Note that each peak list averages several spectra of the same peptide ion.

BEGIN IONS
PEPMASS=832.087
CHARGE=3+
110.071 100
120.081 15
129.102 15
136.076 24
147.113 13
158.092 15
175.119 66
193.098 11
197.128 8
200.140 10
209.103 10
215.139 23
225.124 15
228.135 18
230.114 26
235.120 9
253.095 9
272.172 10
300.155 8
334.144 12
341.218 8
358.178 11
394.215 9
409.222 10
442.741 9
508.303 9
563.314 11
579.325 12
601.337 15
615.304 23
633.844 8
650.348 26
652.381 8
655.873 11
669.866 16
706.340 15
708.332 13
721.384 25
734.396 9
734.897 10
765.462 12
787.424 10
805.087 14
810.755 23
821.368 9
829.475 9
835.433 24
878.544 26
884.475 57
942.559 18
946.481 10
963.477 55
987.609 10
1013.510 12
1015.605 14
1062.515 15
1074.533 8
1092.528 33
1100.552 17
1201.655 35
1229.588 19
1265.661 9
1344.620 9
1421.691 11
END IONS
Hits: {"AM[Oxidation]DRILILHADHEQNASTSTVR": "near certain, 99%"}
Formula: C103H172N34O36S; Calculated monoisotopic mass: 2493.2394 Da; Protein match: Citrate synthase (gltA, P0ABH7); Position in protein: 219-240; Taxon: Escherichia coli
Explained peaks:
110.071,Imm-H
158.092,y1-NH3
175.119,y1
209.103,internal-HA
253.095,internal-DH
563.314,y5
615.304,y11++
650.348,y6
652.381,b6-CH4SO
708.332,y13++
721.384,y7
765.462,b7-CH4SO
810.755,parent-CH4SO+++
829.475,b7
835.433,y8
878.544,b8-CH4SO
942.559,b8
946.481,y17++
963.477,y9
1015.605,b9-CH4SO
1074.533,y10-H2O
1092.528,y10
1201.655,b11-CH4SO
1229.588,y11
1265.661,b11
1344.620,y12

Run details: The origin of the sample is Escherichia coli. Fragment ions were generated by HCD.